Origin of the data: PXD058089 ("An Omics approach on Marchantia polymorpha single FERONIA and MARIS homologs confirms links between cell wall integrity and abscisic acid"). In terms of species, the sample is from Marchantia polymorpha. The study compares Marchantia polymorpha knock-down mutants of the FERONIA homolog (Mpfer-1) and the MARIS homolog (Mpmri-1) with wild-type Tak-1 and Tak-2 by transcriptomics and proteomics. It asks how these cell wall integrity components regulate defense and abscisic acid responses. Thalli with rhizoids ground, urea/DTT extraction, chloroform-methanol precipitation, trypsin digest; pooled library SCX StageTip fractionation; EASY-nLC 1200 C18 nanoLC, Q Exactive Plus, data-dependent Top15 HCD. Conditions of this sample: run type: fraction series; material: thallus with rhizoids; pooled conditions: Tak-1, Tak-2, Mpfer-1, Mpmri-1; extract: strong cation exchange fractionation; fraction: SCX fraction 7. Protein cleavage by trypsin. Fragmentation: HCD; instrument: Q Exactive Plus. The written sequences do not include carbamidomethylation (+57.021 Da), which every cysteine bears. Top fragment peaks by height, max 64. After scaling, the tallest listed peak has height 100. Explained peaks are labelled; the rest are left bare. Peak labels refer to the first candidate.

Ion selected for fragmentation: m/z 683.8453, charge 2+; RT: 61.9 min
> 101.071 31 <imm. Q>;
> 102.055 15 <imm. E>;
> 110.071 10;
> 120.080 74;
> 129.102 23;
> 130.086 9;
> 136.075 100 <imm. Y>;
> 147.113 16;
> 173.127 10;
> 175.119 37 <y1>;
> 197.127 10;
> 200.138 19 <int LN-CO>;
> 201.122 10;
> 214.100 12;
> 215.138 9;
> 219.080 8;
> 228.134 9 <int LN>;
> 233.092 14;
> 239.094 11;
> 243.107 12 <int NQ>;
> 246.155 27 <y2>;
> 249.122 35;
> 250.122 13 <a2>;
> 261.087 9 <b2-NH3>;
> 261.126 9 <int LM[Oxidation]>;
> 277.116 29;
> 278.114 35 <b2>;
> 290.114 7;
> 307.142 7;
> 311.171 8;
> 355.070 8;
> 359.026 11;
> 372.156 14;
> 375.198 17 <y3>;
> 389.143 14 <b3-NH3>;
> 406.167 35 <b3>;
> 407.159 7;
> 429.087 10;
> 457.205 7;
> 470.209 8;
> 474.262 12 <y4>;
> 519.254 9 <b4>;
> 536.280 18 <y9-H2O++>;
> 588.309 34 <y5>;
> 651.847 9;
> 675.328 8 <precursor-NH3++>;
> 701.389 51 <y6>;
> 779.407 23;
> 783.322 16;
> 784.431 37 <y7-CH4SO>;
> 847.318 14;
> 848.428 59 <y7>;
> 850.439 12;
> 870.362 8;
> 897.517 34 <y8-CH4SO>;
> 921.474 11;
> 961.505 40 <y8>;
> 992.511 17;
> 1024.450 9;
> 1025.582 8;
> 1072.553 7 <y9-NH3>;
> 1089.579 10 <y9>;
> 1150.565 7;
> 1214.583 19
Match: YNQLM[Oxidation]LNVEAR (99%)
PTMs: oxidation on M5
Monoisotopic mass: 1365.6711 Da
Mass error: +3.6 ppm
Backbone bonds with an ion: 9 of 10
Precursor neutral mass: 1365.676 Da
Order not shown by the fragments: Y1-N2